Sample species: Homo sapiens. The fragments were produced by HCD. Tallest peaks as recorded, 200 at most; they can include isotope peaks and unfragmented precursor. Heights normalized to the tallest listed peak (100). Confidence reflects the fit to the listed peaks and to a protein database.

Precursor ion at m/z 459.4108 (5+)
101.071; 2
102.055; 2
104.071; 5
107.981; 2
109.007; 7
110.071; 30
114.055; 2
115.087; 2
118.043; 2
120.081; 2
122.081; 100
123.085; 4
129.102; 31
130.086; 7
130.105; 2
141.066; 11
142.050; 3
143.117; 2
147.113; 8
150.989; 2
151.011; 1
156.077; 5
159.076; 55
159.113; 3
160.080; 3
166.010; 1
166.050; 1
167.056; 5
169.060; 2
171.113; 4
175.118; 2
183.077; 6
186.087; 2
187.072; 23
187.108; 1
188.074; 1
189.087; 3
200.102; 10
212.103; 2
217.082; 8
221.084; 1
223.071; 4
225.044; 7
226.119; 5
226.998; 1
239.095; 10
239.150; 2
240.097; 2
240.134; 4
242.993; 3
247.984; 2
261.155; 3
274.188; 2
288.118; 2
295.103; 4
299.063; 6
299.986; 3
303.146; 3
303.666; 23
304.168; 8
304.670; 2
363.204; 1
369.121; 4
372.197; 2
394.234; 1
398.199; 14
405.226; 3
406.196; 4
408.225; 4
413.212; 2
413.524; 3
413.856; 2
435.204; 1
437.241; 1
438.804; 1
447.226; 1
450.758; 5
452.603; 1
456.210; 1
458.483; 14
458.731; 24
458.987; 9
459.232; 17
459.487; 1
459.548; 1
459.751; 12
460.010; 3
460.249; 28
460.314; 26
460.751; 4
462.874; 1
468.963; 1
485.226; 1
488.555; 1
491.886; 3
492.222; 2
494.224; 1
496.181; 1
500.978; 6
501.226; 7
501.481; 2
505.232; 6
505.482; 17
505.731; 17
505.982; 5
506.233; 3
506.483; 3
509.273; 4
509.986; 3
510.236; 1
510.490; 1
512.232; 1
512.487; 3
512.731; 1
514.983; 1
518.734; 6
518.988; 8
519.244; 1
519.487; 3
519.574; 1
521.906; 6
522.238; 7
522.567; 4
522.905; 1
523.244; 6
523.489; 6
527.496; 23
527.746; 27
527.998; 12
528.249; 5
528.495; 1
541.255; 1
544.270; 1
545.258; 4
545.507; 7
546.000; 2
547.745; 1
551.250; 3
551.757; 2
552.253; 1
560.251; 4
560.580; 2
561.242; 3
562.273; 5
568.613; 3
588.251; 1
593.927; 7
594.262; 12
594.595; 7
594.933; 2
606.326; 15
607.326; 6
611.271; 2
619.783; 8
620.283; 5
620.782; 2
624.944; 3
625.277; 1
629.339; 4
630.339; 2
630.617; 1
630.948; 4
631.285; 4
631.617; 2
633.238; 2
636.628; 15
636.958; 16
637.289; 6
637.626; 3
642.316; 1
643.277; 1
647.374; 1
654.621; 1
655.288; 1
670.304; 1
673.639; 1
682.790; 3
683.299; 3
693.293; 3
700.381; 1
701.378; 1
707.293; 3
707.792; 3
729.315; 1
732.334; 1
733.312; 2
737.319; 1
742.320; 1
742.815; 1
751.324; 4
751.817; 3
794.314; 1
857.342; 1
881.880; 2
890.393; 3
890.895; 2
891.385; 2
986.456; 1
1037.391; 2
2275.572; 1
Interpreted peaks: 147.113 = y1 +K | 261.155 = y2 +N | 408.225 = y3 +F | 509.273 = y4 +T | 606.326 = y5 +P | 303.666 = y5++ | 372.197 = y6++ +H | 551.250 = y9++ +DQD | 619.783 = y10++ +H | 413.524 = y10+++ | 521.906 = y13+++ +TSH | 560.251 = y14+++ +D | 890.393 = y15++ +T | 593.927 = y15+++ | 636.628 = y16+++ +K | 187.072 = b2 +DA | 129.102 = y1-H2O | 130.086 = y1-NH3 | 485.226 = y8-NH3++ | 611.271 = y10-NH3++ | 881.880 = y15-NH3++ | 169.060 = b2-H2O | 159.076 = a2 | 496.181 = internal HDQD | 101.071 = immonium Q | 110.071 = immonium H | 120.081 = immonium F | 130.105 = y1-H2O 13C | 160.080 = a2 13C | 188.074 = b2 13C | 304.168 = y5++ 13C | 304.670 = y5++ 13C2 | 413.856 = y10+++ 13C | 522.238 = y13+++ 13C | 522.567 = y13+++ 13C2 | 522.905 = y13+++ 13C3 | 551.757 = y9++ 13C | 594.262 = y15+++ 13C | 594.595 = y15+++ 13C2 | 594.933 = y15+++ 13C3 | 607.326 = y5 13C | 620.283 = y10++ 13C | 620.782 = y10++ 13C2 | 636.958 = y16+++ 13C | 637.289 = y16+++ 13C2 | 637.626 = y16+++ 13C3 | 890.895 = y15++ 13C
Candidate: DAAQKTDTSHHDQDHPTFNK (99%)
Molecular formula: C95H141N31O36
Precursor mass error: +0.9 ppm
Explained intensity: 33%
Bonds covered: 13 of 19
Protein match: Alpha-1-antitrypsin (SERPINA1, P01009)
Residues: 30-49
Order not shown by the fragments: D1-A2, A3-Q4, T8-H10, D12-D14